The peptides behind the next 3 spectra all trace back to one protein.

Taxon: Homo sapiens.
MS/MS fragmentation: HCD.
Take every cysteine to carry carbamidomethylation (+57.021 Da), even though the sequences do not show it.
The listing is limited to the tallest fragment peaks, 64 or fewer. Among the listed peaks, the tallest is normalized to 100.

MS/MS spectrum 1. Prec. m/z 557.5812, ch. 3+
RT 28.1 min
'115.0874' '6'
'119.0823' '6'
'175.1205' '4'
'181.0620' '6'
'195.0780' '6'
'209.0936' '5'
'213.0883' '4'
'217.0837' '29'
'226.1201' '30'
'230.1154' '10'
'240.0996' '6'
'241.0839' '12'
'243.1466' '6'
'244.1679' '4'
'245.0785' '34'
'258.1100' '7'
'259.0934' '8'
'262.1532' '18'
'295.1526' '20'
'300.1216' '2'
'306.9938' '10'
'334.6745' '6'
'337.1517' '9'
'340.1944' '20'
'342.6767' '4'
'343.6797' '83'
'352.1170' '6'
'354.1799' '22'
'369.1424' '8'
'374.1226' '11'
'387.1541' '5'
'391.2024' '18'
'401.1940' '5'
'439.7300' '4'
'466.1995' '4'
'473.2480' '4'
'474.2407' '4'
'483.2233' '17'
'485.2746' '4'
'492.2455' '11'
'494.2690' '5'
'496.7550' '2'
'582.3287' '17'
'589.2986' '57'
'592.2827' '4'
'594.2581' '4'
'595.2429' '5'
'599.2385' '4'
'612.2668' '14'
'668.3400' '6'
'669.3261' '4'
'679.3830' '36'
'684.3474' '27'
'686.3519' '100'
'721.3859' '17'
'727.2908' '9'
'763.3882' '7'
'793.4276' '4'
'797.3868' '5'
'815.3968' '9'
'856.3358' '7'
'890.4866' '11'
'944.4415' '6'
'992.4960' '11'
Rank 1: DEEPQQEEPPTESR
P(correct): 99%
Also possible: none
Ions assigned: 686.3519 is y(6)+, 343.6797 is y(6)++, 589.2986 is y(5)+, 245.0785 is b(2)+, 226.1201 is int(PQ), 217.0837 is a(2)+, 354.1799 is int(PQQ), 295.1526 is y(5)++, 262.1532 is y(2)+, 483.2233 is int(EPQQ), 612.2668 is int(PQQEE), 241.0839 is int(EE-H2O), 374.1226 is b(3)+, 492.2455 is y(4)+, 815.3968 is y(7)+, 727.2908 is b(6)+, 369.1424 is int(QEE-H2O), 259.0934 is int(EE), 258.1100 is int(QE), 856.3358 is b(7)+, 668.3400 is y(6)-H2O+, 334.6745 is y(6)-H2O++, 240.0996 is int(QE-H2O), 944.4415 is y(8)+, 387.1541 is int(QEE), 797.3868 is y(7)-H2O+, 599.2385 is b(5)+, 669.3261 is y(6)-NH3+, 175.1205 is y(1)+
Likely interfering peptide: TQSRPGGPPNPPGPSPK [z=3] - 230.1154 is b(2)+, 244.1679 is y(2)+, 473.2480 is b(4)+, 485.2746 is y(5)+, 582.3287 is y(6)+, 679.3830 is y(7)+, 684.3474 is b(7)+, 793.4276 is y(8)+, 890.4866 is y(9)+, 992.4960 is b(10)+

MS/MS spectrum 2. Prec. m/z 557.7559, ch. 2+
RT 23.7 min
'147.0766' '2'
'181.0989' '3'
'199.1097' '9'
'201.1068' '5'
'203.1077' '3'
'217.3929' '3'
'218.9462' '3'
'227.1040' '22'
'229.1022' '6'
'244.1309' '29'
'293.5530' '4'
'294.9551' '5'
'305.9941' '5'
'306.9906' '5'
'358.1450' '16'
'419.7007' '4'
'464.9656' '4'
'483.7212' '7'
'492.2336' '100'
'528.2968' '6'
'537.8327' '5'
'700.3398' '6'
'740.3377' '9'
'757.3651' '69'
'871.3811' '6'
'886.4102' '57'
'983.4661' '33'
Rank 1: MPEGGDRQPQ
P(correct): 99%
Also possible: none
Ions assigned: 492.2336 is y(9)++, 757.3651 is y(7)+, 886.4102 is y(8)+, 983.4661 is y(9)+, 244.1309 is y(2)+, 227.1040 is y(2)-NH3+, 358.1450 is b(3)+, 740.3377 is y(7)-NH3+, 483.7212 is y(9)-NH3++, 229.1022 is b(2)+, 528.2968 is y(4)+, 700.3398 is y(6)+, 871.3811 is b(8)+, 201.1068 is a(2)+, 147.0766 is y(1)+

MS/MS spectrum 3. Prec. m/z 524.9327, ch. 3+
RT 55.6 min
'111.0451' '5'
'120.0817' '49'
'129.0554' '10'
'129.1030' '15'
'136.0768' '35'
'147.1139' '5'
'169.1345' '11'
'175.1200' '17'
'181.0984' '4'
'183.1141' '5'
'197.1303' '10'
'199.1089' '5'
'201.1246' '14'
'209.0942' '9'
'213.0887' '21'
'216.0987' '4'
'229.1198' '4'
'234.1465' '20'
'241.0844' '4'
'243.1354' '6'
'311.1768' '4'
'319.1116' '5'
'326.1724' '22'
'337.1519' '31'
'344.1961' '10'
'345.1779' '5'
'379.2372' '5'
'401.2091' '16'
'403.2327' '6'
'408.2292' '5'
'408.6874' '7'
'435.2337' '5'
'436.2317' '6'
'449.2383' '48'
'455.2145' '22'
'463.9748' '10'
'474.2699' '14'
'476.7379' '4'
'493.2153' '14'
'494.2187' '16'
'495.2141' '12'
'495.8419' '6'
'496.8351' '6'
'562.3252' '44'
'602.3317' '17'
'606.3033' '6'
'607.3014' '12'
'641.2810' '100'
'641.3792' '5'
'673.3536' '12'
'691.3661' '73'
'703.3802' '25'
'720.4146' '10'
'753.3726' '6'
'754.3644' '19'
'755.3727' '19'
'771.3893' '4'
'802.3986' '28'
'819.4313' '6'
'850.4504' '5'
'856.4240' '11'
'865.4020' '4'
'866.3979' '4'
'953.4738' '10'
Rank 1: PDLEADLQELSQSK
P(correct): 99%
Also possible: none
Ions assigned: 641.2810 is b(6)+, 691.3661 is y(6)+, 449.2383 is y(4)+, 562.3252 is y(5)+, 802.3986 is y(7)-NH3+, 455.2145 is b(4)+, 326.1724 is b(3)+, 213.0887 is b(2)+, 234.1465 is y(2)+, 754.3644 is b(7)+, 401.2091 is y(7)-H2O++, 129.1030 is y(1)-H2O+, 201.1246 is int(LS), 673.3536 is y(6)-H2O+, 344.1961 is y(3)-H2O+, 819.4313 is y(7)+, 243.1354 is int(LE), 345.1779 is y(3)-NH3+, 183.1141 is int(LS-H2O), 147.1139 is y(1)+, 216.0987 is int(SQ), 229.1198 is int(DL), 866.3979 is b(8)-NH3+ isotope, 865.4020 is b(8)-NH3+

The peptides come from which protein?
X antigen family member 3 (XAGE3, Q8WTP9).

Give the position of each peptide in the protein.
DEEPQQEEPPTESR (31-44), PDLEADLQELSQSK (64-77), MPEGGDRQPQ (101-110).

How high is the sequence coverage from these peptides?
A total of 38 of 111 residues (34%).